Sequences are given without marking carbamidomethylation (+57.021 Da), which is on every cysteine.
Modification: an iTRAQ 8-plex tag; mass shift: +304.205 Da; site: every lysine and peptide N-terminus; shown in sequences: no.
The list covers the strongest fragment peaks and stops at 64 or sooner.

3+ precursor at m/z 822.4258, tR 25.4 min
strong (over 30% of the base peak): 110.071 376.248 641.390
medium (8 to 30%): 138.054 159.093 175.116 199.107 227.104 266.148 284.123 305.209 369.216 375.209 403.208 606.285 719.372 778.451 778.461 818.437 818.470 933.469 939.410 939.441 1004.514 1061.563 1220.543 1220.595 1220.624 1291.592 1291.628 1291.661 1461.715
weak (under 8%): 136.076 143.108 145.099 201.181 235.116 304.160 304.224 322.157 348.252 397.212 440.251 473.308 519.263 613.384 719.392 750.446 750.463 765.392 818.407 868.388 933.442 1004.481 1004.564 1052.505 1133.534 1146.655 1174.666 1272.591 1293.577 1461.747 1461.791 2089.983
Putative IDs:
- APPAHPEGLASEADVLSSQER (prob. 99%)
Formula: C98[13C]7H169N30[15N]O37
Monoisotopic mass: 2464.2501 Da
Bonds covered: 17 of 20
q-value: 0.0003
Protein match: A kinase-anchoring proteins AKAP-5 and AKAP-12 calmodulin (CaM)-binding domain-containing protein (AKAP12, A0ABI7Y1Y1)
Position in protein: 383-403
Precursor neutral mass: 2464.256 Da
Residues the ladder does not order: P3-A4, P6-E7, S18-Q19
Annotated peaks: 110.071 immonium H, 175.116 y1, 199.107 internal PE-CO, 227.104 internal PE, 266.148 internal PPA, 284.123 internal PEG, 304.160 y2, 348.252 a1, 376.248 b1, 403.208 internal PPAH, 473.308 b2, 519.263 y4, 606.285 y5, 641.390 b4, 719.372 y6, 778.451 b5, 818.437 y7, 933.469 y8, 939.441 y18-H2O 2+, 1004.514 y9, 1004.564 b7, 1061.563 b8, 1133.534 y10, 1146.655 a9, 1174.666 b9, 1220.595 y11, 1291.628 y12, 1461.715 y14, 1461.747 b12, 2089.983 y20

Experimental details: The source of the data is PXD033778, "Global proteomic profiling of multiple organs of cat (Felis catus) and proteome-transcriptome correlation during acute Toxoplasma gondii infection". Sample source (organism): Felis catus. Sample details: time: 7 days post-infection. Proteolytic enzyme: trypsin. Instrument = TripleTOF 5600.